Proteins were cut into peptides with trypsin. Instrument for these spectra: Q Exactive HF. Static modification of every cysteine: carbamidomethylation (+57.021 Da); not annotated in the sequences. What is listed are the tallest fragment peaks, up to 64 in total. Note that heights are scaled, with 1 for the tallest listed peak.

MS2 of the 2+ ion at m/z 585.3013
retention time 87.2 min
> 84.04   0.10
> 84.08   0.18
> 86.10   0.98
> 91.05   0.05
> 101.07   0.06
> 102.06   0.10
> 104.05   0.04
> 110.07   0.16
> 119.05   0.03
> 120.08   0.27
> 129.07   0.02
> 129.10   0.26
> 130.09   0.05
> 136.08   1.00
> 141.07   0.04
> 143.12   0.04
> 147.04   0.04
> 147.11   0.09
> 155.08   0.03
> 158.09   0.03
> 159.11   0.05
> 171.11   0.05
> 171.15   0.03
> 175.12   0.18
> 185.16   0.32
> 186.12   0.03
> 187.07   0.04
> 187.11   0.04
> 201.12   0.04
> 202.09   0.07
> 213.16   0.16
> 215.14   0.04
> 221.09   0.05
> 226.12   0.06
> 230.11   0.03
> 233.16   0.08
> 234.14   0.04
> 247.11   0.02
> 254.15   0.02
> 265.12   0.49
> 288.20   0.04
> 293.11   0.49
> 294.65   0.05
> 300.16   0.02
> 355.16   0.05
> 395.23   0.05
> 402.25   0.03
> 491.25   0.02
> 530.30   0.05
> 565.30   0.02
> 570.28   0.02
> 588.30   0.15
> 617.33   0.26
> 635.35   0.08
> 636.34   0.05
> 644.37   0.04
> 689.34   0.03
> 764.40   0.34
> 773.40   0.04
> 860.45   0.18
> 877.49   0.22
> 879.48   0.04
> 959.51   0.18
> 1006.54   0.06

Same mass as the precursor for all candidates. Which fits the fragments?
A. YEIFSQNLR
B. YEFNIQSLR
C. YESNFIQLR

Candidate A: YEIFSQNLR.

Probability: 99%
Ion assignments: {"y1 +R": 175.12, "y2 +L": 288.20, "y3 +N": 402.25, "y4 +Q": 530.30, "y5 +S": 617.33, "y6 +F": 764.40, "y7 +I": 877.49, "y8 +E": 1006.54, "b2 +YE": 293.11, "y1-NH3": 158.09, "a2": 265.12, "E-H2O immonium": 84.04, "L/I immonium": 86.10, "Q immonium": 101.07, "E immonium": 102.06, "F immonium": 120.08, "Y immonium": 136.08}